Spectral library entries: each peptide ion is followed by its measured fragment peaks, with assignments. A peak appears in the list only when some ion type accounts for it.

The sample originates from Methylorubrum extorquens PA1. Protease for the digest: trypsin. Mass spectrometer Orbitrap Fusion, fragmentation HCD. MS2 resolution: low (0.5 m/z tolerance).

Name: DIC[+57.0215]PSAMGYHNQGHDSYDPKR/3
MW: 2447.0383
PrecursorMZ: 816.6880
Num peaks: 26
175.06 74 y1+
201.18 280 a2+
229.13 105 b2+
389.19 108 b3+
390.09 25 b3+ isotope
400.25 383 y3+
401.14 44 y3+ isotope
509.25 30 y8++
601.72 24 y10++
678.29 32 y5+
687.49 163 y18+++ or b12++
727.33 83 y12++
734.90 168 y19-H2O+++
740.88 553 y19+++
765.45 55 y6+
766.56 31 y6+ isotope
809.06 76 y13++
837.54 161 y14++
903.09 124 y15++
938.61 99 y16++
982.18 151 y17++
1021.80 89 y18-H2O++ or y18-NH3++
1030.69 999 y18++
1074.52 25 y9+
1110.74 187 y19++
1316.61 28 y11+
Assignment confidence: 99%

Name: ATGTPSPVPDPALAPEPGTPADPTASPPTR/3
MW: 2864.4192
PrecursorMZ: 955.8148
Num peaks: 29
155.11 114 b2-H2O+
212.29 63 b3-H2O+
413.96 94 y8++
470.20 388 y4+
471.30 141 y4+ isotope
515.31 76 b6+
539.25 155 y5-H2O+
546.52 145 b12++ or y11-H2O++
555.32 330 y11++
557.38 186 y5+
606.00 150 y12++
628.35 62 y6+
682.98 999 y14++
693.31 117 b8-H2O+
711.54 116 b8+
786.93 96 y16-H2O++
796.09 406 y16++
826.48 764 y8+
827.53 307 y8+ isotope
828.81 74 b18++
831.46 108 y17++
941.64 116 y9+
1109.77 657 y11+
1210.77 55 y12+
1275.78 145 b14+
1276.78 80 b14+ isotope
1364.85 122 y14+
1365.77 73 y14+ isotope
1501.87 158 b16+
Assignment confidence: 99%

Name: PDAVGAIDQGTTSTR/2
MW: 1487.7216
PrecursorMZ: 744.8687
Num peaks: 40
175.20 56 y1+
185.15 95 a2+
213.05 390 b2+
256.12 35 a3+
284.08 835 b3+
355.14 381 a4+
363.25 63 y3+
365.19 37 b4-H2O+
383.16 276 b4+
384.24 60 b4+ isotope
412.19 133 a5+
422.10 64 b5-H2O+
440.26 59 b5+
464.34 84 y4+
483.18 88 a6+
493.14 74 b6-H2O+
511.25 204 b6+
512.25 42 b6+ isotope
565.35 45 y5+
622.41 198 y6+
623.44 74 y6+ isotope
624.46 87 b7+
733.39 62 y7-NH3+
734.49 34 y7-NH3+ isotope
735.72 125 parent-H2O++
739.39 81 b8+
750.45 246 y7+
751.36 47 y7+ isotope
865.43 514 y8+
866.39 143 y8+ isotope
978.54 330 y9+
979.47 79 y9+ isotope
1049.59 228 y10+
1050.70 53 y10+ isotope
1106.58 999 y11+
1107.55 376 y11+ isotope
1205.63 164 y12+
1206.61 77 y12+ isotope
1276.70 152 y13+
1391.82 47 y14+
Assignment confidence: 99%